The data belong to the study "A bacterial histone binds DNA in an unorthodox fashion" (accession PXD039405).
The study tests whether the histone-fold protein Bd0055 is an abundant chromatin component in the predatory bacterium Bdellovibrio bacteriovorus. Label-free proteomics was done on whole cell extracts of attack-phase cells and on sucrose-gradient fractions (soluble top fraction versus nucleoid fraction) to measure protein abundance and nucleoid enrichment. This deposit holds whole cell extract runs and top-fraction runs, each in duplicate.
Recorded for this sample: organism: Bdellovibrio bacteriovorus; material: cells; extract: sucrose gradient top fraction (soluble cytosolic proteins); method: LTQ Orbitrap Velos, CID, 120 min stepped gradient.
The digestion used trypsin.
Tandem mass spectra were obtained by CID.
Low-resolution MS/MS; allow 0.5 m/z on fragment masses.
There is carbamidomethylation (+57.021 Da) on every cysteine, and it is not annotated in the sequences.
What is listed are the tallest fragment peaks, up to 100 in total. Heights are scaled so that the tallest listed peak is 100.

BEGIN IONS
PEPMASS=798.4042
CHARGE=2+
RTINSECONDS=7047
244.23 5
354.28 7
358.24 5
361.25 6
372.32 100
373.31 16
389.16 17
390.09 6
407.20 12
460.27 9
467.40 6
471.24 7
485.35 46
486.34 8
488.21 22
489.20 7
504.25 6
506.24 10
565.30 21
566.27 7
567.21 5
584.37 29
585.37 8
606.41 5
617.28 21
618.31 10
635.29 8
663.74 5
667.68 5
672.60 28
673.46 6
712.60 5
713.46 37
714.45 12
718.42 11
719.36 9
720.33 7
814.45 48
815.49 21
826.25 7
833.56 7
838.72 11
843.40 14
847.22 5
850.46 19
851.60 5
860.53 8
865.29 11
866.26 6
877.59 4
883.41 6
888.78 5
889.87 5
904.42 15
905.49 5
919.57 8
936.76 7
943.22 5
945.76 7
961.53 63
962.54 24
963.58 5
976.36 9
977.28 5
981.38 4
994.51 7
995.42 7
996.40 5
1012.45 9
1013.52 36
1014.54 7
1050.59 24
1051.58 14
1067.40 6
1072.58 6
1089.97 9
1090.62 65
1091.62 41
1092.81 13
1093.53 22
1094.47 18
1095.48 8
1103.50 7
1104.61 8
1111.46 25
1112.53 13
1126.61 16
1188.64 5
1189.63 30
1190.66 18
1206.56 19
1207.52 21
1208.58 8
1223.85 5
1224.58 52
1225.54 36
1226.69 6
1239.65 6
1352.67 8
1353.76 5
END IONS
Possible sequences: {"ENYVEFTEVLPAGK": "99%"}
Modified residues: none
Monoisotopic mass: 1594.7879 Da
Mass error: +3.7 ppm
Share of listed intensity explained: 63%
Bond coverage: 9 of 13
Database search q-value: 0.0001
Protein match: Signal peptidase I (lepB, Q6MPK1)
Order taken from the database: E1-N2, P11-K14
Ion assignments:
372.32 → y4
1090.62 → y10
961.53 → y9
1224.58 → b10
814.45 → y8
485.35 → y5
1091.62 → y10 13C
713.46 → y7
1225.54 → b10 13C
1189.63 → y11
584.37 → y6
1111.46 → b9
962.54 → y9 13C
1093.53 → b9-H2O
488.21 → b4-H2O
1207.52 → b10-NH3
815.49 → y8 13C
617.28 → b5-H2O
1206.56 → b10-H2O
1190.66 → y11 13C
389.16 → b3-H2O
373.31 → y4 13C
1112.53 → b9 13C
714.45 → y7 13C
407.20 → b3
865.29 → b7-H2O
506.24 → b4
1012.45 → b8
635.29 → b5
486.34 → y5 13C
1208.58 → b10-NH3 13C
1352.67 → y12
585.37 → y6 13C
994.51 → b8-H2O
354.28 → y4-H2O
1072.58 → y10-H2O
883.41 → b7
244.23 → b2
1353.76 → y12 13C